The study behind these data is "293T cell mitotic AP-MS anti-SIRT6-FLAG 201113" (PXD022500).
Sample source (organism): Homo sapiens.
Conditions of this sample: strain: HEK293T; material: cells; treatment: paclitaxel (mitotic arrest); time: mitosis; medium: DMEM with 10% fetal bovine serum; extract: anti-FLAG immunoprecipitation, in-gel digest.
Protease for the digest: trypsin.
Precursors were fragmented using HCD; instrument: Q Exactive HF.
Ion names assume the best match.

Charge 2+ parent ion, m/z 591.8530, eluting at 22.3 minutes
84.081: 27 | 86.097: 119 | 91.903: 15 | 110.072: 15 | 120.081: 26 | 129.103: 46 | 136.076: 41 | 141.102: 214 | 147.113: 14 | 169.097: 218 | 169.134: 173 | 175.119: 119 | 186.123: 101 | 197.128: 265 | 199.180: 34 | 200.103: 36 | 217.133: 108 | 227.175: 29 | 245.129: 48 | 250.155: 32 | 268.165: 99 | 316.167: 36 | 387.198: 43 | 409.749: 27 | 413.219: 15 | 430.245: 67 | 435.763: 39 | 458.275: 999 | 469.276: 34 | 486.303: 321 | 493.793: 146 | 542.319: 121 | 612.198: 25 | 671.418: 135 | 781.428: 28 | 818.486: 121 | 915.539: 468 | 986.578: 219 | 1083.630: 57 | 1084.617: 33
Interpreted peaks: 86.10: immonium L/I, 120.08: immonium F, 141.10: internal PA-CO, 169.10: internal PA, 169.13: a2+, 175.12: y1+, 197.13: b2+, 217.13: internal PF-CO, 245.13: internal PF, 250.16: b3-H2O+, 268.17: b3+, 316.17: internal APF, 409.75: y6++, 413.22: internal PAPF, 430.25: internal PFK[+57.0215], 458.28: y7++, 469.28: y4-NH3+, 486.30: y4+, 493.79: y8++, 542.32: y9++, 671.42: y5+, 818.49: y6+, 915.54: y7+, 986.58: y8+, 1083.63: y9+
First choice: VPAPFK[+57.0215]PITR
Match probability: 90%
Theoretical neutral mass: 1181.6921 Da
Precursor error: -0.5 ppm
Source protein: Large ribosomal subunit protein uL16m (MRPL16, Q9NX20)
Protein positions: 124-133
Species: Homo sapiens